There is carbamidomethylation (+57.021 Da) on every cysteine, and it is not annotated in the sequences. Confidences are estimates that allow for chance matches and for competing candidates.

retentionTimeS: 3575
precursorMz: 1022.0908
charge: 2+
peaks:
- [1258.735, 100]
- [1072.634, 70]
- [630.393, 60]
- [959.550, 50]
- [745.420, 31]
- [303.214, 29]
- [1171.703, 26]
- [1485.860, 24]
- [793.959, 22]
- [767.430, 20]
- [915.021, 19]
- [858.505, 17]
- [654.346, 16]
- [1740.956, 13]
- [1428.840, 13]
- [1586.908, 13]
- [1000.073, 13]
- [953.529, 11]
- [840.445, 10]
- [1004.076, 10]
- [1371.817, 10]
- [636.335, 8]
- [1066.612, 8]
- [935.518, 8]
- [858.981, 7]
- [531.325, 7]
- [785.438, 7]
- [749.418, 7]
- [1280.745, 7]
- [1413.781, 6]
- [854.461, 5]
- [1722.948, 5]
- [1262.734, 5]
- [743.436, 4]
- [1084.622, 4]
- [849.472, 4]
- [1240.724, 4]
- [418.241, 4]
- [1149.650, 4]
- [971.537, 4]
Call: TLLETGGISVLTLDVLDKR (near certain)
Modifications: none; Molecular formula: C90H159N23O30; Share of listed intensity explained: 89%; Protein match: Pro-epidermal growth factor (Egf, P01132); Order not fixed by the main ion series: T1-L2, L3-E4, K18-R19
Ion assignments: y11 at 1258.735, y9 at 1072.634, y5 at 630.393, y8 at 959.550, y6 at 745.420, y2 at 303.214, y10 at 1171.703, y14 at 1485.860, y15^2 at 793.959, b8-H2O at 767.430, y17^2 at 915.021, y7 at 858.505, b7-H2O at 654.346, b17 at 1740.956, y13 at 1428.840, y15 at 1586.908, b10-H2O at 953.529, y12 at 1371.817, b11-H2O at 1066.612, y4 at 531.325, b8 at 785.438, b13-H2O at 1280.745, b14 at 1413.781, b9-H2O at 854.461, b17-H2O at 1722.948, y14^2 at 743.436, b11 at 1084.622, y16-H2O^2 at 849.472, y11-H2O at 1240.724, y3 at 418.241, b10 at 971.537

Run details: Source species: Mus musculus. Recorded for this sample: genotype: humanized sickle cell disease (Townes); material: urinary exosomes. Digest: trypsin. Mass spectrometer LTQ Orbitrap, fragmentation CID.